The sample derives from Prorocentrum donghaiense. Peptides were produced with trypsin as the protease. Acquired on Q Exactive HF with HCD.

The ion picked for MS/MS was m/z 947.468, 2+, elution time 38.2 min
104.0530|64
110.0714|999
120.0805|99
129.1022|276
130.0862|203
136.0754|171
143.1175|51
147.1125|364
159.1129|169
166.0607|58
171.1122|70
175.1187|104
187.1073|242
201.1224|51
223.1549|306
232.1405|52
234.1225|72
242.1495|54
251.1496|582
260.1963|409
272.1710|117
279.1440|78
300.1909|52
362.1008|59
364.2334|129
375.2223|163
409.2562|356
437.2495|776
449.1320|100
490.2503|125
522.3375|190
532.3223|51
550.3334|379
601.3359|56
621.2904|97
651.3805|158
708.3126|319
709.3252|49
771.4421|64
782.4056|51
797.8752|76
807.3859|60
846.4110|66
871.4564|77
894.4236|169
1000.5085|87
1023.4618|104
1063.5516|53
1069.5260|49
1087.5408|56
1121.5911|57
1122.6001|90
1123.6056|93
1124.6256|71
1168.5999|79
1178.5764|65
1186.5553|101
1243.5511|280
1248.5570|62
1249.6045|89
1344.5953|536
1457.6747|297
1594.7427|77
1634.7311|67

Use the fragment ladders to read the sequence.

Given a precursor m/z of 947.468 and a charge of 2+, the neutral mass equals 1892.921 Da.

y series | from C-terminus | start H2O + H+ (19.018):
y1 147.1125: +128.0947 = K
y2 260.1963: +113.0838 = L/I
y3 375.2223: +115.0260 = D
y4 490.2503: +115.0280 = D
y5 621.2904: +131.0401 = M
y? 807.3859: +186.0955 = tentatively W, or S + V, order unknown
y? 894.4236: +87.0377 = S
y? 1023.4618: +129.0382 = E
y? 1243.5511: +220.0893 = tentatively G + Y, order unknown
y? 1344.5953: +101.0442 = T
y? 1457.6747: +113.0794 = L/I
y? 1594.7427: +137.0680 = H
MH+ exceeds the last y ion by 299.19, corresponding to an unassigned stretch

b ions, from the N-terminus, starting at a proton (1.007):
b2 187.1073: +186.1000 = tentatively S + V, order unknown
b3 300.1909: +113.0836 = L/I
b4 437.2495: +137.0586 = H
b5 550.3334: +113.0839 = L/I
b6 651.3805: +101.0471 = T
b8 871.4564: +220.0759 = tentatively G + Y, order unknown
b9 1000.5085: +129.0521 = E
b10 1087.5408: +87.0323 = S
b? 1634.7311: +547.1903 = an unassigned stretch
The whole peptide (MH+ - H2O) lies 241.19 above the last b ion, matching tentatively K + L/I, order unknown

From these steps alone: (186.1000 Da)LHLT(220.0759 Da)ES(186.0955 Da)MDDLK. Each L may be isoleucine.

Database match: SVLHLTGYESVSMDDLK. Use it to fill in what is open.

- SV: calculated 186.100, observed 186.1000
- GY: calculated 220.085, observed 220.0759
- VS: calculated 186.100, observed 186.0955
Total: 1892.919 Da calculated, 1892.921 Da from the precursor.

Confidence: secure
Marked peaks: y1 (147.11); y2 (260.20); y3 (375.22); y4 (490.25); y5 (621.29); y7 (807.39); y8 (894.42); y9 (1023.46); y11 (1243.55); y12 (1344.60); y13 (1457.67); y14 (1594.74); y14++ (797.88); b2 (187.11); b3 (300.19); b4 (437.25); b5 (550.33); b6 (651.38); b8 (871.46); b9 (1000.51); b10 (1087.54); b15 (1634.73); y1-H2O (129.10); y1-NH3 (130.09); b5-H2O (532.32); b10-H2O (1069.53); b11-H2O (1168.60); a2 (159.11); a4 (409.26); a5 (522.34); internal-LH-CO (223.15); internal-LH (251.15); internal-MDD (362.10); internal-LHL (364.23); internal-SMDD (449.13); M immonium (104.05); H immonium (110.07); Y immonium (136.08)